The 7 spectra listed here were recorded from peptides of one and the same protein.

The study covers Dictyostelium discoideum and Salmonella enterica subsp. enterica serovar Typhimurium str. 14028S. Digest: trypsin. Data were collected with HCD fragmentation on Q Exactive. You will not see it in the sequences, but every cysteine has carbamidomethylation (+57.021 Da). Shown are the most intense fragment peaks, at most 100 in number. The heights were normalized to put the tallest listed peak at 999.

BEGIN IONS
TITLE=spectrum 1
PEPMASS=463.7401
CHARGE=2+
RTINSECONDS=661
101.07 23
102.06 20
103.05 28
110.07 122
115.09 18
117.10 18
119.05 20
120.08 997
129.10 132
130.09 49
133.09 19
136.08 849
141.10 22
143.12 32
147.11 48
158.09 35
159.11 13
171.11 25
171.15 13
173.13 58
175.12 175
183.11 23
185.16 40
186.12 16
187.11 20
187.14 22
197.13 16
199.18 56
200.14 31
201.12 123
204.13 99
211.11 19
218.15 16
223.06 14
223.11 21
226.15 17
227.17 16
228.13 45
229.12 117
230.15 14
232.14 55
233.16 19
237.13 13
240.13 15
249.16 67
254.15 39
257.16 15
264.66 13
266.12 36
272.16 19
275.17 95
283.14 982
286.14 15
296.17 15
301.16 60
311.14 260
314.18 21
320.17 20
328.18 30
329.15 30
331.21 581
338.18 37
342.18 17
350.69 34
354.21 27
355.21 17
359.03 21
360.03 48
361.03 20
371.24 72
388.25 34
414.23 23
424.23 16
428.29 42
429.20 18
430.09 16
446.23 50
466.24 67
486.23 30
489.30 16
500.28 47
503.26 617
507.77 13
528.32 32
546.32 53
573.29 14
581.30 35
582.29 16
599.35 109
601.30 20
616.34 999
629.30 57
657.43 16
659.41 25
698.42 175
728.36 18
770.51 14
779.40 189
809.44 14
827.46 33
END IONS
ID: FYIGDGVR - high
Peak labels:
mz,ion
120.08,immonium F
136.08,immonium Y
143.12,int. IG-CO
158.09,y1-NH3
171.11,int. IG
175.12,y1
257.16,y2-NH3
283.14,a2
286.14,int. IGD
311.14,b2
314.18,y3-NH3
329.15,int. GDGV
331.21,y3
446.23,y4
486.23,y5-NH3
503.26,y5
616.34,y6
779.40,y7

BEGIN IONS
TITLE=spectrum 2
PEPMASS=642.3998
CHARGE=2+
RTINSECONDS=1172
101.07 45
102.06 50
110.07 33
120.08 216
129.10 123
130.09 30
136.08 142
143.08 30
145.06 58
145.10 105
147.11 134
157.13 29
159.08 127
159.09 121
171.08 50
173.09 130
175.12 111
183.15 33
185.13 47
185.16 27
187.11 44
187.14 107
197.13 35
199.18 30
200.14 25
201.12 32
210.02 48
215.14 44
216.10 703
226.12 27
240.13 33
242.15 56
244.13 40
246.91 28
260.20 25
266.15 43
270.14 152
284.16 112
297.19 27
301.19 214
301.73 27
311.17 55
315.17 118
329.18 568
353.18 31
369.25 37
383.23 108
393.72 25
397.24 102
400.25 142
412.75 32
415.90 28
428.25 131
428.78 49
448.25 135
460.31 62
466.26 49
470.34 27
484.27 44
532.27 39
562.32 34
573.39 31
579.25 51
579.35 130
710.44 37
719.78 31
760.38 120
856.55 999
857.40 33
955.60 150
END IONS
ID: SGALVPSVLSIIK - high
Peak labels:
mz,ion
129.10,y1-H2O
130.09,y1-NH3
145.06,b2
147.11,y1
157.13,int. AL-CO
185.13,int. AL
187.11,int. SV
197.13,int. VP
201.12,int. LS
216.10,b3
242.15,int. GAL
260.20,y2
266.15,int. VPS-H2O
284.16,int. VPS
301.19,a4
311.17,b4-H2O
329.18,b4
383.23,int. VPSV
397.24,int. LVPS
400.25,a5
428.25,b5
428.78,y8++
460.31,y4
484.27,int. PSVLS
573.39,y5
856.55,y8

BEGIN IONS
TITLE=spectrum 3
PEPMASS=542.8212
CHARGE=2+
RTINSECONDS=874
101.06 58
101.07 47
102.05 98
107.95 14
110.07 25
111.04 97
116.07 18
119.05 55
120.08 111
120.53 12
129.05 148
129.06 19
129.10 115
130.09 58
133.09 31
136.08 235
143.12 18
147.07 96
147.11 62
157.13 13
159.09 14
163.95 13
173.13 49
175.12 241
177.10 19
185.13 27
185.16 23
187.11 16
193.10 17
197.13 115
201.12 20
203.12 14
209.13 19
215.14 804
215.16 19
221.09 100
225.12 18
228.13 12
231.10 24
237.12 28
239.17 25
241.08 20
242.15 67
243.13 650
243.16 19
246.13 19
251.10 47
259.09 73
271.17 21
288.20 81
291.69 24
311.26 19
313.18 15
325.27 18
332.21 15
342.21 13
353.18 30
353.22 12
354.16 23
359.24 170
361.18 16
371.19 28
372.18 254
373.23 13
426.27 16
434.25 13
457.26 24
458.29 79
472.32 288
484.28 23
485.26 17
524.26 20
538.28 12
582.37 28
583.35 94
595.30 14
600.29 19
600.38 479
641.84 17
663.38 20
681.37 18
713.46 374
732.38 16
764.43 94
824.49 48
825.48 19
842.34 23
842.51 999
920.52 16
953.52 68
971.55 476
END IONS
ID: IEEIQLALR - high
Peak labels:
mz,ion
101.07,immonium Q
102.05,immonium E
157.13,int. LA-CO
175.12,y1
185.13,int. LA
215.14,a2
225.12,b2-H2O
231.10,int. EE-CO
241.08,int. EE-H2O
242.15,int. IQ
243.13,b2
259.09,int. EE
271.17,y2-NH3
288.20,y2
313.18,int. QLA
342.21,y3-NH3
353.18,int. EIQ-H2O
354.16,b3-H2O
359.24,y3
371.19,int. EIQ
372.18,b3
426.27,int. IQLA
457.26,a4
472.32,y4
484.28,int. EIQL
485.26,b4
583.35,y5-NH3
595.30,b5-H2O
600.38,y5
713.46,y6
824.49,y7-H2O
825.48,y7-NH3
842.51,y7
971.55,y8

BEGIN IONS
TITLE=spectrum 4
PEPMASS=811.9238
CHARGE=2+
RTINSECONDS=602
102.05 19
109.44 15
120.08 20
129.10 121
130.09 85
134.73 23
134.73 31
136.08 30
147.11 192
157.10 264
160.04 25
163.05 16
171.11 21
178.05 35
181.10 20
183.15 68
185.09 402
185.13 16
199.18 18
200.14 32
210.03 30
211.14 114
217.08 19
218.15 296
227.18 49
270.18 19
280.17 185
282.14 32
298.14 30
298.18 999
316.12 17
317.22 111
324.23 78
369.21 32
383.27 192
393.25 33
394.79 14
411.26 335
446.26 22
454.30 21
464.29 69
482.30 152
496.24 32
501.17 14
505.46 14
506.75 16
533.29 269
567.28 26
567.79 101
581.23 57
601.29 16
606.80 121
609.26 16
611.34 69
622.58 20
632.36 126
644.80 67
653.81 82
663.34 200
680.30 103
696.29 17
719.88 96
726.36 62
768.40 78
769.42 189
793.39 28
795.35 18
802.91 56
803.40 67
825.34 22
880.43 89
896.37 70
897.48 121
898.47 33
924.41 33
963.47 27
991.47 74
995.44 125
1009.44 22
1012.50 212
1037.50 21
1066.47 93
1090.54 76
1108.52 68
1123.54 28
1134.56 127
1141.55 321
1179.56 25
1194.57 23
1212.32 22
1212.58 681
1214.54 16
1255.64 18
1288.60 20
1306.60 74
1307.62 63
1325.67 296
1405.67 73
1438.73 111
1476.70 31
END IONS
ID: SPLLAEDQHVSEVAK - high
Peak labels:
mz,ion
102.05,immonium E
129.10,y1-H2O
130.09,y1-NH3
147.11,y1
157.10,a2
171.11,int. VA
183.15,int. PL-CO
185.09,b2
185.13,int. LA
199.18,int. LL-CO
200.14,y2-H2O
211.14,int. PL
217.08,int. SE
218.15,y2
227.18,int. LL
270.18,a3
280.17,b3-H2O
298.18,b3
316.12,int. AED
317.22,y3
324.23,int. PLL
383.27,a4
393.25,b4-H2O
411.26,b4
446.26,y4
454.30,a5
464.29,b5-H2O
482.30,b5
496.24,b9++
506.75,y9++
533.29,y5
606.80,y11++
611.34,b6
632.36,y6
644.80,b12-H2O++
653.81,b12++
663.34,y12++
719.88,y13++
726.36,b7
768.40,y14++
769.42,y7
802.91,p-H2O++
803.40,p-NH3++
880.43,y8-NH3
897.48,y8
991.47,b9
1012.50,y9
1090.54,b10
1123.54,y10-H2O
1141.55,y10
1194.57,y11-H2O
1212.58,y11
1288.60,b12-H2O
1325.67,y12
1405.67,b13
1438.73,y13

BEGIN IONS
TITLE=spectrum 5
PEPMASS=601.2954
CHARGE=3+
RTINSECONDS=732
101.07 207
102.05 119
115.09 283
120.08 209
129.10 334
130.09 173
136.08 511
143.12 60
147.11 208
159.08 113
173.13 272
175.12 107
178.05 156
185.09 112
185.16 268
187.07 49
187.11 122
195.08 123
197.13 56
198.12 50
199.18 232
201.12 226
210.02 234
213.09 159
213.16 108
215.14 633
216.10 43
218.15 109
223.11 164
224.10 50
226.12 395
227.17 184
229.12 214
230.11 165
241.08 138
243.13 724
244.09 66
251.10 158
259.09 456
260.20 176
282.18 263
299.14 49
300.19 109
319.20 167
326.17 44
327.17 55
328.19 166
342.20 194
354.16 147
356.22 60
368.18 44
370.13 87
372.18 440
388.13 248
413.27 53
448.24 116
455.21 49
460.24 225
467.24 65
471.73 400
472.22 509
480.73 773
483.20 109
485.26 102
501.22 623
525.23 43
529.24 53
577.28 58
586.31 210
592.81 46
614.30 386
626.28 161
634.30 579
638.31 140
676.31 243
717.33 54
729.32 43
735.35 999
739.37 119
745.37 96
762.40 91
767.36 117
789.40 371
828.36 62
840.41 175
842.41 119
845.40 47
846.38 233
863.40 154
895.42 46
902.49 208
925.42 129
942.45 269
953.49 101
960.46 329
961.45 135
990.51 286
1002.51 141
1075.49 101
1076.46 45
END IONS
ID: IEEEIIDPQTGEETAK - high
Peak labels:
mz,ion
101.07,immonium Q
102.05,immonium E
129.10,y1-H2O
130.09,y1-NH3
147.11,y1
159.08,int. TG
185.09,int. DP-CO
187.07,int. GE
198.12,int. PQ-CO
199.18,int. II-CO
201.12,y2-NH3
213.09,int. DP
215.14,a2
218.15,y2
226.12,int. PQ
227.17,int. II
229.12,int. ID
230.11,int. QT
241.08,int. EE-H2O
243.13,b2
259.09,int. EE
319.20,y3
326.17,int. IDP
327.17,int. PQT
342.20,int. IID
354.16,b3-H2O
356.22,int. EII
368.18,y7++
370.13,int. EEE-H2O
372.18,b3
388.13,int. EEE
448.24,y4
471.73,y9-H2O++
472.22,y9-NH3++
480.73,y9++
483.20,b4-H2O
485.26,int. EEII
501.22,b4
529.24,y10-H2O++
577.28,y5
586.31,a5
614.30,b5
634.30,y6
735.35,y7
842.41,b7
845.40,y8-H2O
846.38,y8-NH3
863.40,y8
942.45,y9-H2O
960.46,y9
1075.49,y10

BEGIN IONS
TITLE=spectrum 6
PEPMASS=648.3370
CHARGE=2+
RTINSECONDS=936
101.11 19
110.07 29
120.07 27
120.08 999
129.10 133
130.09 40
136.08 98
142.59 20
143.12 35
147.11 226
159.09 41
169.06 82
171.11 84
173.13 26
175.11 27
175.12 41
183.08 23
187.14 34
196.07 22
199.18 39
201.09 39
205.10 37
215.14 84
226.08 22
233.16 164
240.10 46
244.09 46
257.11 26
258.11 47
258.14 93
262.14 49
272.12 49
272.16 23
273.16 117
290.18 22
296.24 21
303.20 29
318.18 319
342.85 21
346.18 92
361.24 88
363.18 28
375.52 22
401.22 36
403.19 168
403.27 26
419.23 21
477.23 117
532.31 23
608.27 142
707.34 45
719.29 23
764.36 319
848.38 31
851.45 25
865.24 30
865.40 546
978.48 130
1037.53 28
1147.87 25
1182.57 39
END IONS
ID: LGFITGVMNTDK - high
Peak labels:
mz,ion
101.11,immonium K
120.08,immonium F
129.10,y1-H2O
130.09,y1-NH3
143.12,a2
147.11,y1
171.11,b2
187.14,int. IT-CO
205.10,int. GF
215.14,int. IT
258.14,int. TGV
262.14,y2
272.16,int. ITG
290.18,a3
318.18,b3
363.18,y3
419.23,int. GFIT
477.23,y4
532.31,b5
608.27,y5
707.34,y6
764.36,y7
848.38,y8-NH3
865.40,y8
978.48,y9
1182.57,y11

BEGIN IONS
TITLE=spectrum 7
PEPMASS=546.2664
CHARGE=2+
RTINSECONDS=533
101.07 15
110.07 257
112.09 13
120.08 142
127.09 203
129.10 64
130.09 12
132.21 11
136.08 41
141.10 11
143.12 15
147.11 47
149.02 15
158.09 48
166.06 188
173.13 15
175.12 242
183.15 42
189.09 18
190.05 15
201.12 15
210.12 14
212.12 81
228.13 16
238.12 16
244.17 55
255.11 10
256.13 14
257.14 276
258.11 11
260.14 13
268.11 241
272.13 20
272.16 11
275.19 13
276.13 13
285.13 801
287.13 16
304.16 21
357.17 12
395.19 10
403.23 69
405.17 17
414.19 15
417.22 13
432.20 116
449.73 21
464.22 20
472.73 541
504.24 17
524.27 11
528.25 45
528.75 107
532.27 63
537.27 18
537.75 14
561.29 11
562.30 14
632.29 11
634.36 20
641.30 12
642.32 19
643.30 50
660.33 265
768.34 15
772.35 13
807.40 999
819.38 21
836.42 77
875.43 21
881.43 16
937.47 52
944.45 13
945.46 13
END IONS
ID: FHFQEVER - high
Peak labels:
mz,ion
101.07,immonium Q
110.07,immonium H
112.09,immonium R-NH3
120.08,immonium F
158.09,y1-NH3
175.12,y1
257.14,a2
276.13,int. FQ
285.13,b2
287.13,y2-NH3
304.16,y2
403.23,y3
405.17,int. FQE
414.19,b3-H2O
432.20,b3
464.22,y7-NH3++
472.73,y7++
504.24,int. FQEV
532.27,y4
537.27,p-H2O++
537.75,p-NH3++
642.32,y5-H2O
643.30,y5-NH3
660.33,y5
807.40,y6
944.45,y7
945.46,y7 M+1

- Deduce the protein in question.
  Vacuolar proton translocating ATPase 100 kDa subunit (vatM, Q54E04, Dictyostelium discoideum).

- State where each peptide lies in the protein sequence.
  SPLLAEDQHVSEVAK (163-177), LGFITGVMNTDK (182-193), IEEEIIDPQTGEETAK (216-231), IEEIQLALR (344-352), SGALVPSVLSIIK (358-370), FHFQEVER (662-669), FYIGDGVR (793-800).

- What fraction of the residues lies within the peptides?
  Coverage by residue: 81 of 815 (10%).